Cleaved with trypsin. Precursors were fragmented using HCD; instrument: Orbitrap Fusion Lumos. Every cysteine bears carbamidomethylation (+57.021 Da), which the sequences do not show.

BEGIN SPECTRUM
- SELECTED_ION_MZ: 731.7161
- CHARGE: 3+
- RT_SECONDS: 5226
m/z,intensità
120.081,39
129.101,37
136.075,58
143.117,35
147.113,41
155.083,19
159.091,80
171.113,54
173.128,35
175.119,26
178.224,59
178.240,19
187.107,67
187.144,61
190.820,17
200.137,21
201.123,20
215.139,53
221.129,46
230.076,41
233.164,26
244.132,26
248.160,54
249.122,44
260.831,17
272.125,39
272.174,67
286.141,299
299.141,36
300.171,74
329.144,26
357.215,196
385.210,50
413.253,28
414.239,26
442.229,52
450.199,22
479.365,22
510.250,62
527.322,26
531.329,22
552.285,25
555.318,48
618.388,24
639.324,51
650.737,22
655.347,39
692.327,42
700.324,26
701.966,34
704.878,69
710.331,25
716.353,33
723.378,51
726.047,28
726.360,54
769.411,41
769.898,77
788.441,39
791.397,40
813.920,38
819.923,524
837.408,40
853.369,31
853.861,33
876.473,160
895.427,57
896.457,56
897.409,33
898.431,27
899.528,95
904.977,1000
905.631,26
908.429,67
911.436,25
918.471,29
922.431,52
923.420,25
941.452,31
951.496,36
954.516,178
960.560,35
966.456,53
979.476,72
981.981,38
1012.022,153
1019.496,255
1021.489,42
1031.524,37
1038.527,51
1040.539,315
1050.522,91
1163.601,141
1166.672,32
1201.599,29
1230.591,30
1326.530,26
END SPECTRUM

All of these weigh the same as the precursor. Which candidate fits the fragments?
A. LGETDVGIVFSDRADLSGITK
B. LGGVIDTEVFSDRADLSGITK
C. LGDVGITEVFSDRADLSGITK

(C)

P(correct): 90%
Annotated peaks: 904.98 is y17(2+) | 819.92 is y15(2+) | 1040.54 is y20(2+) | 286.14 is b3 | 357.22 is a4 | 954.52 is y18(2+) | 876.47 is y16(2+) | 1012.02 is y19(2+) | 704.88 is y13(2+) | 908.43 is b18-NH3(2+) | 187.14 is internal IT-CO | 896.46 is y17-NH3(2+) | 171.11 is b2 | 248.16 is y2 | 215.14 is internal IT | 442.23 is b5 | 385.21 is b4 | 555.32 is b6 | 147.11 is y1 | 769.41 is y14(2+) | 272.13 is internal GDV | 655.35 is y12(2+) | 120.08 is imm. F | 1031.52 is b10 | 129.10 is y1-H2O | 143.12 is a2 | 960.56 is y9 | 726.05 is p-NH3(3+) | 527.32 is a6 | 329.14 is internal GDVG | 414.24 is a5 | 618.39 is y6 | 201.12 is y4-NH3(2+)